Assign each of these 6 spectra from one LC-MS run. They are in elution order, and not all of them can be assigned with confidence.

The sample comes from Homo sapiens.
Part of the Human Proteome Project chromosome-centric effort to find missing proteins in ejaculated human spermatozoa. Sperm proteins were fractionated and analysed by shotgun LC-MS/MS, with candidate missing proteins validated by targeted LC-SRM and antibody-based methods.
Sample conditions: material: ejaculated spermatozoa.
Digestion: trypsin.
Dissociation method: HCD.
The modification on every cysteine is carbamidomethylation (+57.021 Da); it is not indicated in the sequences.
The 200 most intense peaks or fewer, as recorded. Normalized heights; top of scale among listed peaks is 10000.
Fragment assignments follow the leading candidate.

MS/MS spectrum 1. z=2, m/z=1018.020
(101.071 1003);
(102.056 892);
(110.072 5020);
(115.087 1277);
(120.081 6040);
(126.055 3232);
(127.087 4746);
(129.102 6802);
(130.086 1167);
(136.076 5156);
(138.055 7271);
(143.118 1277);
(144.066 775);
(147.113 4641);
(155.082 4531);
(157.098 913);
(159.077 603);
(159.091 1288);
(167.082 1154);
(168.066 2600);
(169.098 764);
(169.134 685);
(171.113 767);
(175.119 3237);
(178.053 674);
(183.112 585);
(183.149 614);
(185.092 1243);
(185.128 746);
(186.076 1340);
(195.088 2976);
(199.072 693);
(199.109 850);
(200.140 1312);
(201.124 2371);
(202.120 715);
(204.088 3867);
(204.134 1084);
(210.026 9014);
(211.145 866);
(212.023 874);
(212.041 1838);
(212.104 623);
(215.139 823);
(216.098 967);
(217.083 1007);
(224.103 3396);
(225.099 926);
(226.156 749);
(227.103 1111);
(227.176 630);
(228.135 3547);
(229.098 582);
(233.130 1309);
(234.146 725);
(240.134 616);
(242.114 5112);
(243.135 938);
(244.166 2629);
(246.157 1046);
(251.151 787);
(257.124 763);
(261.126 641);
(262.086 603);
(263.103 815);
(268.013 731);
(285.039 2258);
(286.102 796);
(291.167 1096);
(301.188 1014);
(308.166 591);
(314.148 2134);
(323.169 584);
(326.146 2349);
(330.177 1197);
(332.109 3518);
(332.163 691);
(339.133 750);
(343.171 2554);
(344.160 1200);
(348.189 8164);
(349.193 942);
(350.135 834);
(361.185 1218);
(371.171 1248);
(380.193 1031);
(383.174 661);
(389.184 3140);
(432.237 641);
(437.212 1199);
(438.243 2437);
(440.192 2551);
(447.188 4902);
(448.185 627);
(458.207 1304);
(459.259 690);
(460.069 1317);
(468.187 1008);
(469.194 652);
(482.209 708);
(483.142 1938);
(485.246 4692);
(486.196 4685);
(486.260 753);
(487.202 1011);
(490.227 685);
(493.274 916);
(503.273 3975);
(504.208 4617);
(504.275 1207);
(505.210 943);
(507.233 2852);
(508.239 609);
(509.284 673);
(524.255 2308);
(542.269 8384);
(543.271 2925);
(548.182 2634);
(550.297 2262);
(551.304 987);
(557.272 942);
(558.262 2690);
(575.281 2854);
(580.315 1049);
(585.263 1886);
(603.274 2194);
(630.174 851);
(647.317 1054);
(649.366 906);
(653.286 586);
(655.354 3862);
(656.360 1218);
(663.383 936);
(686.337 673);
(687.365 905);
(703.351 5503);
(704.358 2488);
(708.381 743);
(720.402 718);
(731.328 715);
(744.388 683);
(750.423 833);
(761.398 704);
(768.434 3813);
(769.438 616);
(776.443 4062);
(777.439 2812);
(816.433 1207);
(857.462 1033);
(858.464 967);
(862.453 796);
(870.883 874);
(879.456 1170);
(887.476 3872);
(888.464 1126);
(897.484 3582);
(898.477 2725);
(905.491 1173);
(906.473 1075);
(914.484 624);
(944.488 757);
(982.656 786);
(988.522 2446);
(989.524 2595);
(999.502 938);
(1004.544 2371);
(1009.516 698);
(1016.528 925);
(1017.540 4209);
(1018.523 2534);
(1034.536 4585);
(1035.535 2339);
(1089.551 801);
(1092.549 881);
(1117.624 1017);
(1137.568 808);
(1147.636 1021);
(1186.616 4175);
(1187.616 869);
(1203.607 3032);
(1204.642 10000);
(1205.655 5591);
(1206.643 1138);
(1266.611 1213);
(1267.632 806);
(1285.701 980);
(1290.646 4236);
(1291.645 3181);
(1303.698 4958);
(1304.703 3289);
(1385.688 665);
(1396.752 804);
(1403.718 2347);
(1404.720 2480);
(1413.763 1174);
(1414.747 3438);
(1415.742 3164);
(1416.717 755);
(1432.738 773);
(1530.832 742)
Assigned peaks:
147.113: y1
204.134: y2
291.167: y3
348.189: y4
485.246: y5
542.269: y6
655.354: y7
768.434: y8
897.484: y9
1034.536: y10
1147.636: y11
1204.642: y12
1303.698: y13
1530.832: y15
155.082: b2
242.114: b3
389.184: b4
504.208: b5
603.274: b6
731.328: b7
1137.568: b11
1266.611: b12
129.102: y1-H2O
130.086: y1-NH3
330.177: y4-H2O
524.255: y6-H2O
750.423: y8-H2O
879.456: y9-H2O
1285.701: y13-H2O
1413.763: y14-H2O
1414.747: y14-NH3
888.464: y17-NH3++
224.103: b3-H2O
371.171: b4-H2O
486.196: b5-H2O
585.263: b6-H2O
127.087: a2
361.185: a4
575.281: a6
143.118: int(GL-CO)
157.098: int(VG)
167.082: int(PS-H2O)
171.113: int(GL)
185.092: int(PS)
195.088: int(GH)
200.140: int(VQ-CO)
215.139: int(EL-CO)
227.176: int(LL)
228.135: int(VQ)
243.135: int(EL)
251.151: int(LH)
263.103: int(FD)
314.148: int(PSF-H2O)
332.163: int(PSF)
350.135: int(SFD)
380.193: int(LHE)
437.212: int(GLHE)
447.188: int(PSFD)
490.227: int(FDVQ)
493.274: int(LHEL)
101.071: immonium Q
102.056: immonium E
110.072: immonium H
120.081: immonium F
349.193: y4 isotope
487.202: b5-H2O isotope
505.210: b5 isotope
543.271: y6 isotope
656.360: y7 isotope
769.438: y8 isotope
1035.535: y10 isotope
1205.655: y12 isotope
1304.703: y13 isotope
1415.742: y14-NH3 isotope
Peptide candidates:
1. GPSFDVQVGLHELLGHGSGK via the M+1 peak (0.90)
Monoisotopic mass: 2033.0330 Da | Share of listed intensity explained: 48% | Taxon: Homo sapiens

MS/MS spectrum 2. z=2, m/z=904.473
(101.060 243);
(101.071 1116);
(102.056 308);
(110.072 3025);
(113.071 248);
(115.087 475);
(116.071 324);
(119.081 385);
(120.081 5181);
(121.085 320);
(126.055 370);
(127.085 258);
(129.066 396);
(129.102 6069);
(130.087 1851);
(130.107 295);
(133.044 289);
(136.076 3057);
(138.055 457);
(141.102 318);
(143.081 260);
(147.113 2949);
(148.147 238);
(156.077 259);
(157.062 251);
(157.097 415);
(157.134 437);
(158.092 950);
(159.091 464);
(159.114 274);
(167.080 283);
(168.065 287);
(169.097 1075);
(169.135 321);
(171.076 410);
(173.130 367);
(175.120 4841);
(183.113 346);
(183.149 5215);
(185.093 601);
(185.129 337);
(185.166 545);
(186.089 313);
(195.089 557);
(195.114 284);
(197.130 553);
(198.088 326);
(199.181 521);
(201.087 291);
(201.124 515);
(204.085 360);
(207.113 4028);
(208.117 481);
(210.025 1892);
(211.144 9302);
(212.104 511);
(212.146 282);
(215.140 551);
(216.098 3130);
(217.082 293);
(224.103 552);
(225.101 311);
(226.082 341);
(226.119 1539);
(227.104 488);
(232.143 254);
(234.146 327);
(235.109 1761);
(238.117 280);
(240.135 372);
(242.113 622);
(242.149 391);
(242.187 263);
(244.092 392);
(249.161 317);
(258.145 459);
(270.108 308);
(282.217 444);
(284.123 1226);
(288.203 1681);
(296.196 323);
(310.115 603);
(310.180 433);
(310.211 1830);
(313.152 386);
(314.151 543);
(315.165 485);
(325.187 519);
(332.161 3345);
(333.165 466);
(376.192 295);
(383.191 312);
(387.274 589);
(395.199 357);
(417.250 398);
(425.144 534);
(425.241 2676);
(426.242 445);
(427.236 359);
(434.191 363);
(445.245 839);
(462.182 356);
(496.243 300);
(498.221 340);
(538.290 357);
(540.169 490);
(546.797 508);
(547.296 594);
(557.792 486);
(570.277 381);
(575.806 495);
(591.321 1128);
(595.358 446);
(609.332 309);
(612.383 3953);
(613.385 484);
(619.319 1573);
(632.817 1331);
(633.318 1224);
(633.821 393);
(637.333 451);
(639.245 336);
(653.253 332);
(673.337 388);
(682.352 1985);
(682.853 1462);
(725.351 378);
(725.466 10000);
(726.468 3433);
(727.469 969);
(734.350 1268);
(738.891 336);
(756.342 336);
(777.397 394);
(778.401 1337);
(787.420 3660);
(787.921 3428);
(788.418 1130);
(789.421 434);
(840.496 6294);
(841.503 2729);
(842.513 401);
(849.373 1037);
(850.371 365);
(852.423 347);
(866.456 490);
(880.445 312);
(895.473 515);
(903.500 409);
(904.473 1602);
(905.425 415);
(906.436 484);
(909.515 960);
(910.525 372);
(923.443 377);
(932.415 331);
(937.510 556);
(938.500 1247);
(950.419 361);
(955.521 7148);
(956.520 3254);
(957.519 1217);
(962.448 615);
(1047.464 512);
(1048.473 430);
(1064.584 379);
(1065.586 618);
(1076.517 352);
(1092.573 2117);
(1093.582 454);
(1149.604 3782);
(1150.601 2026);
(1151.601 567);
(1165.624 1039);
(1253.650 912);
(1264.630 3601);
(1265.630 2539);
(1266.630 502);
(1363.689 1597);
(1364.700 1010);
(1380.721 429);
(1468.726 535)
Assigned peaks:
175.120: y1
288.203: y2
387.274: y3
612.383: y5
725.466: y6
840.496: y7
955.521: y8
1092.573: y9
546.797: y9++
1149.604: y10
1264.630: y11
632.817: y11++
1363.689: y12
682.352: y12++
738.891: y13++
787.420: y14++
235.109: b2
332.161: b3
445.245: b4
158.092: y1-NH3
595.358: y5-NH3
937.510: y8-H2O
938.500: y8-NH3
314.151: b3-H2O
427.236: b4-H2O
207.113: a2
417.250: a4
895.473: prec-H2O++
904.473: prec++
183.149: int(PL-CO)
195.089: int(GH)
211.144: int(PL)
226.119: int(PQ)
310.115: int(DGH)
310.211: int(PLV)
325.187: int(PQV)
425.144: int(DGHN[Deamidated])
425.241: int(PLVD)
619.319: int(PLVDGH)
101.071: immonium Q
110.072: immonium H
120.081: immonium F
121.085: immonium F isotope
208.117: a2 isotope
212.146: int(PL) isotope
333.165: b3 isotope
426.242: int(PLVD) isotope
547.296: y9++ isotope
613.385: y5 isotope
633.318: y11++ isotope
633.821: y11++ 2nd isotope
682.853: y12++ isotope
726.468: y6 isotope
727.469: y6 2nd isotope
787.921: y14++ isotope
788.418: y14++ 2nd isotope
841.503: y7 isotope
842.513: y7 2nd isotope
956.520: y8 isotope
957.519: y8 2nd isotope
1093.582: y9 isotope
1150.601: y10 isotope
1151.601: y10 2nd isotope
1265.630: y11 isotope
1266.630: y11 2nd isotope
1364.700: y12 isotope
Peptide candidates:
1. SFPLVDGHN[Deamidated]DLPQVLR (0.99)
Monoisotopic mass: 1806.9264 Da | Share of listed intensity explained: 66% | Taxon: Homo sapiens

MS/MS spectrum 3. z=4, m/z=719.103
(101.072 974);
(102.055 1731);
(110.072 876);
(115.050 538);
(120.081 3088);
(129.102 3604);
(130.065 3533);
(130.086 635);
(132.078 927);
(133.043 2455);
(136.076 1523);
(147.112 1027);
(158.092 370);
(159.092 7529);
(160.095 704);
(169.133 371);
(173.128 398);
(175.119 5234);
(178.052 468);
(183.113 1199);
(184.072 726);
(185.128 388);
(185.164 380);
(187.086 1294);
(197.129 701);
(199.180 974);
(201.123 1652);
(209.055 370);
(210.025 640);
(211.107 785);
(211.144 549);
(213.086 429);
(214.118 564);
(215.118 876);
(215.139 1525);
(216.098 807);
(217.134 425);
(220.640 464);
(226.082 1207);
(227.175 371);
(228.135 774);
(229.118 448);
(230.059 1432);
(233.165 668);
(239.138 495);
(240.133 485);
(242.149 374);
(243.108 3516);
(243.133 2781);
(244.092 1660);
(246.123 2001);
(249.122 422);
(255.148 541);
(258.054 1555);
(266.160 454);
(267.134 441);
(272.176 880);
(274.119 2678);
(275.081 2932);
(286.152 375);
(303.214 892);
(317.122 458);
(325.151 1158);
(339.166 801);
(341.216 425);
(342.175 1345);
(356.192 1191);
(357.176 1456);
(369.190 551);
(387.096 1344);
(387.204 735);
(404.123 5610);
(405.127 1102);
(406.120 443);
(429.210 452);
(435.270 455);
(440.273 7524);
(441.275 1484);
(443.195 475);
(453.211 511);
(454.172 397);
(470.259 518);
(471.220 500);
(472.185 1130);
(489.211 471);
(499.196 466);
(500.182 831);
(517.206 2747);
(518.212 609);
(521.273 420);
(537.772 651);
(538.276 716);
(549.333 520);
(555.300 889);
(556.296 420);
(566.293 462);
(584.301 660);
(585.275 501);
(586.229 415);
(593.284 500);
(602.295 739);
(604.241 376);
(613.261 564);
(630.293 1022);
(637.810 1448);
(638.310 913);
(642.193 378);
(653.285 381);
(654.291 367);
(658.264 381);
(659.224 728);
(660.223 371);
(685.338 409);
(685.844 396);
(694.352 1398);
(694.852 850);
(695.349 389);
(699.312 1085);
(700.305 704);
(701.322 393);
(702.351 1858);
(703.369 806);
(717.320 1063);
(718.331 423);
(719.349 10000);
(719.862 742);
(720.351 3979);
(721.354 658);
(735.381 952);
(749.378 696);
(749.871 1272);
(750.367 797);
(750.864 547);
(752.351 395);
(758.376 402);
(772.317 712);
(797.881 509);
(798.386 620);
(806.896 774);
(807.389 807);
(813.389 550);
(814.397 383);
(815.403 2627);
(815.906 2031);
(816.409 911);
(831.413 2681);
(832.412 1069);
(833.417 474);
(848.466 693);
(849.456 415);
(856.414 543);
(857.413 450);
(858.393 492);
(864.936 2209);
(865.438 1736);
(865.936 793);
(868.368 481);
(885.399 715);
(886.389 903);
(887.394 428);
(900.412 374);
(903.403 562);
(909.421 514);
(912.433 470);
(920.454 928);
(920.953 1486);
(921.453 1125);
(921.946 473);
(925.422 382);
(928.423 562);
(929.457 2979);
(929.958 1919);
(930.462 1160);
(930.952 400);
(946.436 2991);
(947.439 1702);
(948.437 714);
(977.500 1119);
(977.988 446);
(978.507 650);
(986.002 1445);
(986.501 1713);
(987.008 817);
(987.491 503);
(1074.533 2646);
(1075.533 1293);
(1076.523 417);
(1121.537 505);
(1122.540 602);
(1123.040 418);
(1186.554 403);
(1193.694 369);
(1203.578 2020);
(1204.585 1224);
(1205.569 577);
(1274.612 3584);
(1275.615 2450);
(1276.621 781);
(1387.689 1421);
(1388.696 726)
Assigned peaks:
175.119: y1
303.214: y2
440.273: y3
220.640: y3++
555.300: y4
831.413: y6
946.436: y7
1074.533: y8
537.772: y8++
1203.578: y9
602.295: y9++
1274.612: y10
637.810: y10++
1387.689: y11
694.352: y11++
758.376: y12++
815.403: y13++
864.936: y14++
929.457: y15++
986.002: y16++
275.081: b2
404.123: b3
517.206: b4
630.293: b5
717.320: b6
903.403: b7
158.092: y1-NH3
538.276: y4-NH3
685.338: y5-NH3
928.423: y7-H2O
1186.554: y9-NH3
593.284: y9-H2O++
749.378: y12-H2O++
749.871: y12-NH3++
806.896: y13-NH3++
920.454: y15-H2O++
920.953: y15-NH3++
258.054: b2-NH3
387.096: b3-NH3
499.196: b4-H2O
500.182: b4-NH3
613.261: b5-NH3
699.312: b6-H2O
885.399: b7-H2O
133.043: a1
489.211: a4
173.128: int(LS-CO)
183.113: int(LS-H2O)
185.128: int(LA)
199.180: int(LL-CO)
201.123: int(LS)
211.107: int(EV-H2O)
214.118: int(VN)
215.139: int(EL-CO)
216.098: int(NE-CO)
226.082: int(NE-H2O)
227.175: int(LL)
229.118: int(EV)
242.149: int(QL)
243.108: int(NQ)
243.133: int(EL)
244.092: int(NE)
246.123: int(SW-CO)
266.160: int(HK)
274.119: int(SW)
339.166: int(NEL-H2O)
342.175: int(VNQ)
356.192: int(NQL)
357.176: int(NEL)
369.190: int(LSW-H2O)
387.204: int(LSW)
429.210: int(WLE)
470.259: int(NELL)
471.220: int(EVNQ)
101.072: immonium Q
102.055: immonium E
110.072: immonium H
120.081: immonium F
159.092: immonium W
160.095: immonium W isotope
405.127: b3 isotope
441.275: y3 isotope
518.212: b4 isotope
638.310: y10++ isotope
694.852: y11++ isotope
695.349: y11++ 2nd isotope
750.367: y12-NH3++ isotope
750.864: y12-NH3++ 2nd isotope
815.906: y13++ isotope
816.409: y13++ 2nd isotope
832.412: y6 isotope
833.417: y6 2nd isotope
865.438: y14++ isotope
865.936: y14++ 2nd isotope
921.453: y15-NH3++ isotope
929.958: y15++ isotope
930.462: y15++ 2nd isotope
947.439: y7 isotope
948.437: y7 2nd isotope
986.501: y16++ isotope
987.008: y16++ 2nd isotope
1075.533: y8 isotope
1204.585: y9 isotope
1275.615: y10 isotope
1276.621: y10 2nd isotope
1388.696: y11 isotope
Peptide candidates:
1. CNELLSWLEVNQLAEKDEFDHKR (0.99)
Monoisotopic mass: 2872.3814 Da | Share of listed intensity explained: 67% | Taxon: Homo sapiens

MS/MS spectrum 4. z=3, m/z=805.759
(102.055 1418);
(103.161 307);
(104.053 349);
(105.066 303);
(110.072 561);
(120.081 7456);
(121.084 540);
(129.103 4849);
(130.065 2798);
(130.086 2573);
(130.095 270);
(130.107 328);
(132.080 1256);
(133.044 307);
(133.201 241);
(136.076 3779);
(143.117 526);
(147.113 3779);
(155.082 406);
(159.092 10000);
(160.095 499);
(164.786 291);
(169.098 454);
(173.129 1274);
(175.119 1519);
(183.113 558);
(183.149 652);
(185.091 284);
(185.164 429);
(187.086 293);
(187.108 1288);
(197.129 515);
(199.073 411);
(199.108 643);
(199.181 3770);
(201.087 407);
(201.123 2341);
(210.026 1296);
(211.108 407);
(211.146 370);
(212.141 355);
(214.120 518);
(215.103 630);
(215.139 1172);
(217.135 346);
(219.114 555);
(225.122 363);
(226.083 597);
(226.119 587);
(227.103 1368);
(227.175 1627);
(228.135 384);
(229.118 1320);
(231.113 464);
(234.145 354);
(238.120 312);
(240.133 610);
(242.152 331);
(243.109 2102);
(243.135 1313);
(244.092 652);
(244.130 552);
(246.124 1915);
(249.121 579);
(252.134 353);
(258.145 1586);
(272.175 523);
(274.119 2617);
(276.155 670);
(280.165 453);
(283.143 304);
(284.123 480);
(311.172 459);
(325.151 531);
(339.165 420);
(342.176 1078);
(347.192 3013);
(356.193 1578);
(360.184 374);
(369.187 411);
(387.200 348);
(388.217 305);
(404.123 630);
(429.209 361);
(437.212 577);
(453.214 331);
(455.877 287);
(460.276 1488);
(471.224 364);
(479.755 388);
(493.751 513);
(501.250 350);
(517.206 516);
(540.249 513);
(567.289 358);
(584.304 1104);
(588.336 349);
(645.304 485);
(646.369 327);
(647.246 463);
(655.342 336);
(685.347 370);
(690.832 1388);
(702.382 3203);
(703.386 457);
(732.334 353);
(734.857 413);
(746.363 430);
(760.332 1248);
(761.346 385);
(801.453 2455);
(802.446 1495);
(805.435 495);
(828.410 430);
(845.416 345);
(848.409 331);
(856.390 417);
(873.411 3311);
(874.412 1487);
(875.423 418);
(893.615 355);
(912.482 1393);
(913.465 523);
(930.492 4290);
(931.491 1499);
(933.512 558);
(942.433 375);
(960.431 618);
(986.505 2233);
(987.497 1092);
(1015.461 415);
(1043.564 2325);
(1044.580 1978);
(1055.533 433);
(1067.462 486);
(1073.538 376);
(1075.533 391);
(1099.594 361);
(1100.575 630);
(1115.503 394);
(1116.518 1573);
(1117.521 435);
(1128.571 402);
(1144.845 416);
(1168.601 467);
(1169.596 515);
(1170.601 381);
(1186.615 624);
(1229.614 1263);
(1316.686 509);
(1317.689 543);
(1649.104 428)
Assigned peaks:
147.113: y1
276.155: y2
347.192: y3
460.276: y4
588.336: y5
702.382: y6
801.453: y7
930.492: y8
1043.564: y9
1316.686: y11
227.175: b2
873.411: b7
437.212: b7++
986.505: b8
493.751: b8++
1099.594: b9
1186.615: b10
129.103: y1-H2O
130.086: y1-NH3
258.145: y2-H2O
685.347: y6-NH3
912.482: y8-H2O
913.465: y8-NH3
856.390: b7-NH3
1168.601: b10-H2O
1169.596: b10-NH3
199.181: a2
845.416: a7
173.129: int(LS-CO)
183.113: int(LS-H2O)
201.087: int(AE)
201.123: int(LS)
214.120: int(VN)
215.139: int(EL-CO)
225.122: int(EL-H2O)
226.083: int(NE-H2O)
229.118: int(LD)
242.152: int(QL)
243.109: int(NQ)
243.135: int(EL)
244.092: int(NE)
244.130: int(DK)
246.124: int(SW-CO)
274.119: int(SW)
342.176: int(VNQ)
356.193: int(NQL)
404.123: int(CNE)
517.206: int(CNEL)
102.055: immonium E
133.044: immonium C(cam)
159.092: immonium W
160.095: immonium W isotope
703.386: y6 isotope
874.412: b7 isotope
875.423: b7 2nd isotope
931.491: y8 isotope
1170.601: b10-NH3 isotope
1317.689: y11 isotope
Peptide candidates:
1. ILDKCNELLSWLEVNQLAEK (0.99)
Monoisotopic mass: 2414.2515 Da | Share of listed intensity explained: 57% | Taxon: Homo sapiens

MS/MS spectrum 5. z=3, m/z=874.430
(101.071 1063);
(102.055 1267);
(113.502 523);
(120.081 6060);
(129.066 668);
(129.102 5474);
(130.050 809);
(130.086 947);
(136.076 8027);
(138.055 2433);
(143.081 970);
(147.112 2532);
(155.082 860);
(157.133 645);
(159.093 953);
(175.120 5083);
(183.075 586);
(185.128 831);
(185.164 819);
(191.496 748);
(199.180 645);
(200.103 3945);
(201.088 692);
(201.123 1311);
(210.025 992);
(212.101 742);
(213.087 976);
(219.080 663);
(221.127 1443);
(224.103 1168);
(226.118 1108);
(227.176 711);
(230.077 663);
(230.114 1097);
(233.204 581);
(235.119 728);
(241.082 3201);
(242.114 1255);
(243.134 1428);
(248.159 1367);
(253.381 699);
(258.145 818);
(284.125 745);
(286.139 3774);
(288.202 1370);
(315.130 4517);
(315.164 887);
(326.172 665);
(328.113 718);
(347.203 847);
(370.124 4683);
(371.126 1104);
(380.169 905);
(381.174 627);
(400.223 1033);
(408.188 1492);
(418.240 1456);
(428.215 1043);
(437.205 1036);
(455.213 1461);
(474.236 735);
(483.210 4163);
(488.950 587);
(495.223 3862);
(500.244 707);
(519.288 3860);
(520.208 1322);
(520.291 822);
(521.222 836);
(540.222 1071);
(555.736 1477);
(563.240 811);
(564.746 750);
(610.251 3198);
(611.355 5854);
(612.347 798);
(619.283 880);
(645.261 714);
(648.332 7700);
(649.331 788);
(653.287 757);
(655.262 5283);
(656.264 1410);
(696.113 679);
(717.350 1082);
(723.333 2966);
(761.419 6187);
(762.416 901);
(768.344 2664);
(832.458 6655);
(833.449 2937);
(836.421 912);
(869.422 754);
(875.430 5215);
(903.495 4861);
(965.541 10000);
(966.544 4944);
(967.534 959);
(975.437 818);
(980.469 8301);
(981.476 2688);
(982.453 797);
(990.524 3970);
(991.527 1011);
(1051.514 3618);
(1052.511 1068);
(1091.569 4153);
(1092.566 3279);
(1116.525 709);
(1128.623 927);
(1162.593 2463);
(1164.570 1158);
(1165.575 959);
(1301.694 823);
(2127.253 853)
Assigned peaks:
175.120: y1
347.203: y3
418.240: y4
519.288: y5
648.332: y6
761.419: y7
832.458: y8
903.495: y9
990.524: y10
1091.569: y11
1162.593: y12
500.244: b4
1051.514: b20++
400.223: y4-H2O
241.082: b2-NH3
370.124: b3-NH3
483.210: b4-NH3
540.222: b5-NH3
655.262: b6-NH3
768.344: b7-NH3
982.453: b9-NH3
101.071: a1
230.114: a2
286.139: int(LGD)
102.055: immonium E
371.126: b3-NH3 isotope
520.291: y5 isotope
649.331: y6 isotope
656.264: b6-NH3 isotope
762.416: y7 isotope
991.527: y10 isotope
1092.566: y11 isotope
Peptide candidates:
1. QEELGDLVDKEMAATSAAIETATAR via the M+1 peak (0.65)
2. Q[Deamidated]EELGDLVDKEMAATSAAIETATAR (0.25)
Taxon: Homo sapiens

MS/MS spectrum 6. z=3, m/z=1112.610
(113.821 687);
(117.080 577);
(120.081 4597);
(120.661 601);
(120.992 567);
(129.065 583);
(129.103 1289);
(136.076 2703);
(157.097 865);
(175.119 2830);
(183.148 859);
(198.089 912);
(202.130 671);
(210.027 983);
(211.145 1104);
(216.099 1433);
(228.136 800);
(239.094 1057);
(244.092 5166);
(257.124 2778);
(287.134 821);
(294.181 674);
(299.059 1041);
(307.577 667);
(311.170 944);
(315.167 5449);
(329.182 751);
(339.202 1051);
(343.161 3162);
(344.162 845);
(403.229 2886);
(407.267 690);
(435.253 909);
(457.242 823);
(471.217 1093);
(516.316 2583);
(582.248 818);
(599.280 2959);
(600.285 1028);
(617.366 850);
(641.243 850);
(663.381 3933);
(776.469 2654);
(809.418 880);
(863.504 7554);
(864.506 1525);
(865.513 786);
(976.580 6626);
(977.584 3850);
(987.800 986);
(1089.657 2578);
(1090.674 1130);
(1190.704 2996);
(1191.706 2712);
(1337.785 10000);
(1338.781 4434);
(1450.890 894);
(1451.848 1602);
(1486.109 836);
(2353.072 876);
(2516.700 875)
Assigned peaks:
175.119: y1
403.229: y3
516.316: y4
663.381: y5
776.469: y6
863.504: y7
976.580: y8
1089.657: y9
1190.704: y10
1337.785: y11
1450.890: y12
244.092: b3
343.161: b4
471.217: b5
599.280: b6
809.418: b8
287.134: y2-NH3
582.248: b6-NH3
216.099: a3
315.167: a4
129.065: int(AG)
129.103: int(GV-CO)
157.097: int(GV)
183.148: int(PI-CO)
211.145: int(PI)
228.136: int(VQ)
257.124: int(QQ)
311.170: int(NTI-H2O)
329.182: int(NTI)
339.202: int(QPI)
120.081: immonium F
136.076: immonium Y
344.162: b4 isotope
600.285: b6 isotope
864.506: y7 isotope
865.513: y7 2nd isotope
977.584: y8 isotope
1191.706: y10 isotope
1338.781: y11 isotope
Peptide candidates:
1. DAGVQQPIYATISAGVVNTIFTLLSLFLVER (0.99)
Monoisotopic mass: 3334.8177 Da | Share of listed intensity explained: 84% | Taxon: Homo sapiens